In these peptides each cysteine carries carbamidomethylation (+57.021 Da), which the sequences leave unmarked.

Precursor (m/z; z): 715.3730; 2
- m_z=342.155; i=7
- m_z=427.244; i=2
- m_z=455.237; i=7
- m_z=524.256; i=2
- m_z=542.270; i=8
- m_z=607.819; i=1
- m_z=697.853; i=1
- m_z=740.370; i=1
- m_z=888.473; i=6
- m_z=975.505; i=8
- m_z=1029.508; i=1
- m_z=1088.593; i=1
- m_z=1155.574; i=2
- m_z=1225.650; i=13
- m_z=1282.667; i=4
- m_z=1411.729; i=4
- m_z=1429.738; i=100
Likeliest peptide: FGHISPTSASAVQK [0.99]
Modified residues: none
Elemental formula: C63H100N18O20
Calculated mass: 1428.7361 Da
Precursor mass error: -3.3 ppm
Share of listed intensity explained: 95%
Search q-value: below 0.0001
Protein's organism: Akkermansia muciniphila
Observed mass: 1428.731 Da
Identified fragments: 342.155 b(3); 427.244 a(4); 455.237 b(4); 524.256 b(5)-H2O; 542.270 b(5); 740.370 b(7); 888.473 y(9); 975.505 y(10); 1088.593 y(11); 1155.574 b(12); 1225.650 y(12); 1282.667 y(13); 1429.738 prec

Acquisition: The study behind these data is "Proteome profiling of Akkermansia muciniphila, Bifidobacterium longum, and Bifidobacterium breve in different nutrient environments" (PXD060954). Organism: Akkermansia muciniphila ATCC BAA-835. Recorded for this sample: strain: ATCC BAA-835; treatment: monoculture; medium: BHI base medium; material: cell pellet; time: 24 h. Proteolysis: trypsin. Spectra were acquired on timsTOF Pro.